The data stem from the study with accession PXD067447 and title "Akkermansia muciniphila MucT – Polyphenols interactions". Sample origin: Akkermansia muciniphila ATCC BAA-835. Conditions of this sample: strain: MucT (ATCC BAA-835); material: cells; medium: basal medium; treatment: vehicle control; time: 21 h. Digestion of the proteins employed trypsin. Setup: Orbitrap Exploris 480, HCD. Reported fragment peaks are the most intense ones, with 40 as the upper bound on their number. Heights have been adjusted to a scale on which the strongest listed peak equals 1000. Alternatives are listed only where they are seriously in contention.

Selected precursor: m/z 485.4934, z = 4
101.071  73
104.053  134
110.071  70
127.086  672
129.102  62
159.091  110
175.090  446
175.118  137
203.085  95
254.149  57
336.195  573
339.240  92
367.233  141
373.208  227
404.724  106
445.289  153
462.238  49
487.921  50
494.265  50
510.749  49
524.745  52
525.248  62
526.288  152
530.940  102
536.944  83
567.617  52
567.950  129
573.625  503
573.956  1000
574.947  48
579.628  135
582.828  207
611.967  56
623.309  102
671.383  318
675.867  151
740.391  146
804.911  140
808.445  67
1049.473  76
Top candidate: AMQEEWLKDHPEAAKR
Confidence: 99%
Modifications: none
Chemical formula: C84H131N25O26S
Theoretical neutral mass: 1937.9418 Da
Precursor mass error: +1.4 ppm
Explained intensity: 50%
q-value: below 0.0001
Measured neutral mass: 1937.944 Da
Peak labels:
* 175.118 = y1 +R
* 445.289 = y4 +AAK
* 671.383 = y6 +PE
* 336.195 = y6²⁺
* 808.445 = y7 +H
* 404.724 = y7²⁺
* 462.238 = y8²⁺ +D
* 526.288 = y9²⁺ +K
* 582.828 = y10²⁺ +L
* 675.867 = y11²⁺ +W
* 740.391 = y12²⁺ +E
* 804.911 = y13²⁺ +E
* 536.944 = y13³⁺
* 579.628 = y14³⁺ +Q
* 623.309 = y15³⁺ +M
* 203.085 = b2 +AM
* 175.090 = a2
* 101.071 = imm(Q)
* 104.053 = imm(M)
* 110.071 = imm(H)
* 159.091 = imm(W)